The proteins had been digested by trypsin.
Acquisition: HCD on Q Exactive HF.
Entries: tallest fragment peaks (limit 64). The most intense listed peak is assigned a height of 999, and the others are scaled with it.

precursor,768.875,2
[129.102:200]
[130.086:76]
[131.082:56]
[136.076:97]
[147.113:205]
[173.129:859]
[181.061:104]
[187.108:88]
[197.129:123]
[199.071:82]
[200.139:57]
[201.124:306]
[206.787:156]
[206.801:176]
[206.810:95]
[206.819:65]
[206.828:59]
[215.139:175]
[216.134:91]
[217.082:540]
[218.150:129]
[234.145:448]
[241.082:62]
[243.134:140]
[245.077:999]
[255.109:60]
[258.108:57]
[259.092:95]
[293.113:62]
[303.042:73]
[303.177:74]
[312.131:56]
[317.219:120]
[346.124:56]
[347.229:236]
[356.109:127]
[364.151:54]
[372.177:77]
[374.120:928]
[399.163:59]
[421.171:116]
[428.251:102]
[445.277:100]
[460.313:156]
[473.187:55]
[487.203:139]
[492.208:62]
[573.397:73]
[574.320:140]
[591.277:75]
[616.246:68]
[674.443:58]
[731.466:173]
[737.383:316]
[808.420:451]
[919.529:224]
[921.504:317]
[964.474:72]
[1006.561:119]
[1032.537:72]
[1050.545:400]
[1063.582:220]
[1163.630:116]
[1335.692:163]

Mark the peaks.
147.113 is y1 | 218.150 is y2 | 317.219 is y3 | 445.277 is y4 | 574.320 is y5 | 737.383 is y6 | 808.420 is y7 | 921.504 is y8 | 1050.545 is y9 | 1163.630 is y10 | 245.077 is b2 | 374.120 is b3 | 487.203 is b4 | 616.246 is b5 | 129.102 is y1-H2O | 130.086 is y1-NH3 | 200.139 is y2-H2O | 201.124 is y2-NH3 | 428.251 is y4-NH3 | 1032.537 is y9-H2O | 356.109 is b3-H2O | 217.082 is a2 | 346.124 is a3 | 215.139 is int EI-CO | 241.082 is int EE-H2O | 243.134 is int EI | 258.108 is int EQ | 259.092 is int EE | 293.113 is int YE | 364.151 is int AYE | 372.177 is int EEI | 421.171 is int YEQ | 492.208 is int AYEQ | 136.076 is immonium Y

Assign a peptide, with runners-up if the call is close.
* DEEIELAYEQVAK [0.99]